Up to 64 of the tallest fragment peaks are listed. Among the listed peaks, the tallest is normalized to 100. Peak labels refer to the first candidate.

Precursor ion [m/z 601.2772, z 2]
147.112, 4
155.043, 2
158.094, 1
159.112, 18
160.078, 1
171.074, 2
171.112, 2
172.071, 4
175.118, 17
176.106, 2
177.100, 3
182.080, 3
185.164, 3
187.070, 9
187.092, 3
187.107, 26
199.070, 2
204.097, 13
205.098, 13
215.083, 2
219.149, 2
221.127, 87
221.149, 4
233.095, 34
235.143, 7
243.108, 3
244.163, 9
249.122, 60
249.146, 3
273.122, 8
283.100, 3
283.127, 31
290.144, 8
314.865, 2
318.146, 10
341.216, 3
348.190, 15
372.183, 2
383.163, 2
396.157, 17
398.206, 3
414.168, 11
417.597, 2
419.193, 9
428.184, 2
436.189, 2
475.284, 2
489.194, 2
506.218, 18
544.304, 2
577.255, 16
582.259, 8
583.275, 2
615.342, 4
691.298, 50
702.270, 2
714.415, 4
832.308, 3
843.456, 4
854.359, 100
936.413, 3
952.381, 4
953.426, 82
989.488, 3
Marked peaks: 158.094: y1-NH3, 175.118: y1, 221.127: a2, 249.122: b2, 290.144: y2, 348.190: b3, 489.194: y4-NH3, 506.218: y4, 577.255: y5, 691.298: y6, 854.359: y7, 953.426: y8
Shortlist:
- TFVYNASEDR | 99%
Mass error: -1.1 ppm | Bond coverage: 7 of 9 | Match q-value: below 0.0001 | Source protein: Deubiquitinating protein VCPIP1 (VCPIP1, Q96JH7) | Residues: 949-958

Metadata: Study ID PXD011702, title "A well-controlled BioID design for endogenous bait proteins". The biological material was derived from Homo sapiens. Recorded for this sample: strain: HCT116; material: cells; treatment: doxorubicin and biotin; dose: doxorubicin 1 µM; biotin 50 µM; time: 24 h; medium: McCoy's 5A with dialyzed FBS; extract: streptavidin enrichment of biotinylated proteins. Protease for the digest: trypsin. Instrument = Q Exactive. Fragment m/z values are singly charged equivalents where a charge could be assigned, and as recorded otherwise.